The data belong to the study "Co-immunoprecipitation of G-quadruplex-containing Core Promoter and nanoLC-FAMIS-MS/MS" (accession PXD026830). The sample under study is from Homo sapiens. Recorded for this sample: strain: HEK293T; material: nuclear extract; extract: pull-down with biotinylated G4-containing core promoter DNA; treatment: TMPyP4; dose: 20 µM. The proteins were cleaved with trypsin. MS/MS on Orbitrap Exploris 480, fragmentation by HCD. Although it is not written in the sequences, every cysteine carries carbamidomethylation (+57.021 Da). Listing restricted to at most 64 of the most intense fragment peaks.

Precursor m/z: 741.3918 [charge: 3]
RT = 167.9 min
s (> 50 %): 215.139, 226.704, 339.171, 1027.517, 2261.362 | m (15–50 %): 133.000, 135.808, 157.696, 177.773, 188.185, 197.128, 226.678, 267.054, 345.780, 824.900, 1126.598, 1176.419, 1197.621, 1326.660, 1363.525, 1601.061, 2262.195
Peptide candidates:
1. ELGGVDLVIEAVFEEM(ox)SLKK (prob. 60%)
Observed mass: 2221.154 Da
Ions assigned:
1027.517 y8
1126.598 y9
1197.621 y10
1326.660 y11
339.171 b4-H2O
215.139 a2